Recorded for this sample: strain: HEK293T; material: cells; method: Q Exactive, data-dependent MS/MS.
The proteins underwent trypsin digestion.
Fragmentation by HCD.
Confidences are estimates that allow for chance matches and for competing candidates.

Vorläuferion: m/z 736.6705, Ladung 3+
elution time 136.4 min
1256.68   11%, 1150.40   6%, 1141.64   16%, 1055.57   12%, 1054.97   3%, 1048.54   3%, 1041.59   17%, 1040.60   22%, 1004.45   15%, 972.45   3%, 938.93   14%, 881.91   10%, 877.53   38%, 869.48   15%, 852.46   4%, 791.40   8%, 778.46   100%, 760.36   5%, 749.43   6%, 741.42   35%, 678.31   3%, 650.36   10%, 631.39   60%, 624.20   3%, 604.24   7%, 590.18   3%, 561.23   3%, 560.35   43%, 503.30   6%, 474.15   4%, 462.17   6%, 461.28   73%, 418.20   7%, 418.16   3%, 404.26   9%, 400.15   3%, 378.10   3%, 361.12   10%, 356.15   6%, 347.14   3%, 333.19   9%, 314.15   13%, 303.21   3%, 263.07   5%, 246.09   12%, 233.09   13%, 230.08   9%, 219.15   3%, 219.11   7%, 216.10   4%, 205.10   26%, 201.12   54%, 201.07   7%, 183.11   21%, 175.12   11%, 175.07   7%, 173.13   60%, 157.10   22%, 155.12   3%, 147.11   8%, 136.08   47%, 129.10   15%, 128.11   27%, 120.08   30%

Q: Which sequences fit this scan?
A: VTMNDEDM[Oxidation]DTYVFAVGTRK, 0.99

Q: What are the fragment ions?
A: imm. F (120.08), y1-H2O (129.10), imm. Y (136.08), y1 (147.11), VG internal (157.10), a2 (173.13), b2-H2O (183.11), b2 (201.12), TM-CO internal (205.10), FA internal (219.11), ND internal (230.08), TM internal (233.09), MN internal (246.09), DM[Oxidation] internal (263.07), y2 (303.21), b3-H2O (314.15), TMN internal (347.14), MND internal (361.12), DM[Oxidation]D internal (378.10), y3 (404.26), y4 (461.28), TMND internal (462.17), NDED internal (474.15), y5 (560.35), b5 (561.23), y6 (631.39), y7 (778.46), y8 (877.53), y15 2+ (881.91), y16 2+ (938.93), y17 2+ (1004.45), y9 (1040.60), y18 2+ (1054.97), y10 (1141.64), b10-H2O (1150.40)

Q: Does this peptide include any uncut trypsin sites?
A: Cleavage was missed after R18, for a total of 1.

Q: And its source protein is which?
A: PAT complex subunit CCDC47 (CCDC47, Q96A33), residues 249 to 267.

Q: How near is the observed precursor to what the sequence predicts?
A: m/z calculated: 736.6698. Resulting error: +1.0 ppm.